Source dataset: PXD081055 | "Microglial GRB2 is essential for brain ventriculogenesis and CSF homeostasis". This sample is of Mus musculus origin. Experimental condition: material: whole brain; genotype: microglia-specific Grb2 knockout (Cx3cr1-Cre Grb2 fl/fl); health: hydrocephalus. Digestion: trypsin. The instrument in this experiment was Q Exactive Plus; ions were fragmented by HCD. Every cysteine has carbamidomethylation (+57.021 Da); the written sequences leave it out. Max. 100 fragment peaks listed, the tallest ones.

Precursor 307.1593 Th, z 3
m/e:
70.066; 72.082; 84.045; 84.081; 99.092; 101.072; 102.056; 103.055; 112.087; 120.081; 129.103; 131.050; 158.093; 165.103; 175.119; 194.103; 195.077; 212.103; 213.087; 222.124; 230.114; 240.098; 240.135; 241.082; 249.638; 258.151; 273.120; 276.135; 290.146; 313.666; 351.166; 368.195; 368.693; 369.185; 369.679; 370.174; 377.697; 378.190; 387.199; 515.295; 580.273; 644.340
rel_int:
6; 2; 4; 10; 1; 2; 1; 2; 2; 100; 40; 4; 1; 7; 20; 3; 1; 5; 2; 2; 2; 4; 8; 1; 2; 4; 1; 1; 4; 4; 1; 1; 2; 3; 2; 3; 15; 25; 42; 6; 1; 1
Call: FQEKPDR - 0.99
Calculated monoisotopic mass: 918.4559 Da | Neutral mass: 918.456 Da
Labelled peaks:
imm. P 70.066
imm. E-H2O 84.045
imm. K-NH3 84.081
imm. Q 101.072
imm. E 102.056
imm. R-NH3 112.087
imm. F 120.081
y1-NH3 158.093
y1 175.119
y3++ 194.103
internal PD 213.087
y4-NH3++ 249.638
y4++ 258.151
y2-NH3 273.120
b2 276.135
y2 290.146
y5-H2O++ 313.666
y3-H2O 369.185
y3-NH3 370.174
y6-H2O++ 377.697
y6-NH3++ 378.190
y3 387.199
y4 515.295
y5 644.340